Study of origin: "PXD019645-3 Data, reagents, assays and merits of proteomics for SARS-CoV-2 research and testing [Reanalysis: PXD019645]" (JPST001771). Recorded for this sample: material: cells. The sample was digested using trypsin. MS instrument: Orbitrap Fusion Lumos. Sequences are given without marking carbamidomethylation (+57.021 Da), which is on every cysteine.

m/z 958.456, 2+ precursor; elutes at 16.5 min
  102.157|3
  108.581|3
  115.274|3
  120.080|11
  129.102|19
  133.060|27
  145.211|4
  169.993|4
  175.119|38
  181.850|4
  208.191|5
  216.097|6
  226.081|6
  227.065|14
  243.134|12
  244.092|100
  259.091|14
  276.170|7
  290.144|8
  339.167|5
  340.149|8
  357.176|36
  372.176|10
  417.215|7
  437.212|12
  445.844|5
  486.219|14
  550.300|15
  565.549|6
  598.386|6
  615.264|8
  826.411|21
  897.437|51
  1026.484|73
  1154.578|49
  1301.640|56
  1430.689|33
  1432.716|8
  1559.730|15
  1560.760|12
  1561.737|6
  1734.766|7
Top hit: DQLEEFKEAFELFDR (confident)
Modified residues: none
Molecular formula: C87H126N20O29
Bond coverage: 12 of 14
Observed mass: 1914.897 Da
Order not fixed by the main ion series: D1-Q2, F10-E11
Peaks accounted for: 120.080 imm. F, 175.119 y1, 216.097 a2, 226.081 b2-H2O, 227.065 b2-NH3, 243.134 int. LE, 244.092 b2, 259.091 int. EE, 276.170 int. FK, 290.144 y2, 339.167 b3-H2O, 340.149 b3-NH3, 357.176 b3, 372.176 int. LEE, 437.212 y3, 486.219 b4, 550.300 y4, 615.264 b5, 826.411 y6, 897.437 y7, 1026.484 y8, 1154.578 y9, 1301.640 y10, 1430.689 y11, 1559.730 y12